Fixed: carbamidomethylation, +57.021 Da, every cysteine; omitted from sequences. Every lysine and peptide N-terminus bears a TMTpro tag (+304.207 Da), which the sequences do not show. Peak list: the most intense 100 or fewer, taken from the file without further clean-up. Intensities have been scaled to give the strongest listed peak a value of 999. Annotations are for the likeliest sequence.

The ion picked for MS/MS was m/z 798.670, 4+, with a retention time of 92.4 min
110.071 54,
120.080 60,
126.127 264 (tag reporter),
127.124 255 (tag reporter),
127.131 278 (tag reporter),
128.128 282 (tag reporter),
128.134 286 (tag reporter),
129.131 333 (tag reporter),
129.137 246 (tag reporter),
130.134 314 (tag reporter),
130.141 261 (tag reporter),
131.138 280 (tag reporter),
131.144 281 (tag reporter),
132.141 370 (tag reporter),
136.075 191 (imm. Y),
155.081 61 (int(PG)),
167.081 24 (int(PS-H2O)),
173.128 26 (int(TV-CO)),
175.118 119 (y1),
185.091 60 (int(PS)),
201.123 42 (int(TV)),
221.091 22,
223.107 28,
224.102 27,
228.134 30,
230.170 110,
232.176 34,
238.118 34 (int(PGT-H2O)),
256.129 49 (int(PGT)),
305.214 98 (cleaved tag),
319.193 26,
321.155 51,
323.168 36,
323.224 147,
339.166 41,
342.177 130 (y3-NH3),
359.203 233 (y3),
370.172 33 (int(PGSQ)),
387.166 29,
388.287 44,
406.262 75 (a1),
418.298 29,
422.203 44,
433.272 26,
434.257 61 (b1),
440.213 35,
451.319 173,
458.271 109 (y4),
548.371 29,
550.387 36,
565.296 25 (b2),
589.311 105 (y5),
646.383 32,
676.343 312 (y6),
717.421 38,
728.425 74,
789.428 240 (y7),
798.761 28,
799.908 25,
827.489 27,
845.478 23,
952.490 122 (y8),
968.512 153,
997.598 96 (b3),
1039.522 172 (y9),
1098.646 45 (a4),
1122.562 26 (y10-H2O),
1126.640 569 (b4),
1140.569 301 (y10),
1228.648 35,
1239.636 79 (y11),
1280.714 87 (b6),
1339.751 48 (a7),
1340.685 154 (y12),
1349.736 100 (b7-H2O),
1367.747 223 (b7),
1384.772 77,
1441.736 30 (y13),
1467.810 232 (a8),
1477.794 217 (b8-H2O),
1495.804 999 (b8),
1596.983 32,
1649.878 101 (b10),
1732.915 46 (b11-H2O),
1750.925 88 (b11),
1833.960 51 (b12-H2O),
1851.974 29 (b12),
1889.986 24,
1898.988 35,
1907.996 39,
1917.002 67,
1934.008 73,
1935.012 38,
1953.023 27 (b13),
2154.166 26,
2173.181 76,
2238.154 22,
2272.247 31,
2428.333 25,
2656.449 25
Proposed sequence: EMKEPGSQPGTTTVTSYLSMVPSR
Match probability: 0.99
Alternative assignments: none found
Modifications: only the fixed ones
Elemental formula: C125[13C]14H229N31[15N]4O45S2
Calculated mass: 3190.6499 Da
Bonds covered: 20 of 23
Taxon: Mus musculus

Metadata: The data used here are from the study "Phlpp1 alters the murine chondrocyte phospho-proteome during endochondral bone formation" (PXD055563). Source organism: Mus musculus. Sample conditions: material: chondrocytes; extract: total protein (unenriched); fraction: 09. Protease for the digest: trypsin. Run on Orbitrap Fusion Lumos.